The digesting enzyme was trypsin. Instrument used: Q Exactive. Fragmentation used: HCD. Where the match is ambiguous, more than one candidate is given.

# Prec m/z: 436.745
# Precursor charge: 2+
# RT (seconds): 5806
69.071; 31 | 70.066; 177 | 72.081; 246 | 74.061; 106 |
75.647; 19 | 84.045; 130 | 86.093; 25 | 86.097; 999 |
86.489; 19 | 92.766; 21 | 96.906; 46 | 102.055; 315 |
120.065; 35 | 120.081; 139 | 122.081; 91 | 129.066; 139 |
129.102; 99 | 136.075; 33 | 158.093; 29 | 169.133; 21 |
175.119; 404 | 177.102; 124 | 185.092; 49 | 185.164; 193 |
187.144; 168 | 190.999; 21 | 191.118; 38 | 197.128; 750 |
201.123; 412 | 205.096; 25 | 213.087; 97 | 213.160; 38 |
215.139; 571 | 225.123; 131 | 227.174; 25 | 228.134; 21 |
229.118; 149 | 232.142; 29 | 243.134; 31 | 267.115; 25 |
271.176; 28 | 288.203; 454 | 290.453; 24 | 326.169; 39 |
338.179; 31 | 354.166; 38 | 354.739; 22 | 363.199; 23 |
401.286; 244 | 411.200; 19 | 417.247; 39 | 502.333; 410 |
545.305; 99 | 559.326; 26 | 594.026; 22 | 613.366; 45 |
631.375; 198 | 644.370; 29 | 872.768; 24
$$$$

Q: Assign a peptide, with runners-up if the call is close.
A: DLVQEIR
Chance of being right: 0.90

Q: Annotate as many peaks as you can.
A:
175.119: y1
288.203: y2
417.247: y3
545.305: y4
644.370: y5
229.118: b2
158.093: y1-NH3
271.176: y2-NH3
201.123: a2
72.081: V immonium
84.045: E-H2O immonium
86.097: L/I immonium
102.055: E immonium

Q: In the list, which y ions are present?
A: y1, y2, y3, y4 and y5.

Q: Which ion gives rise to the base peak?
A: The ion observed at m/z 86.097 is L/I immonium. It represents the immonium ion of leucine or isoleucine.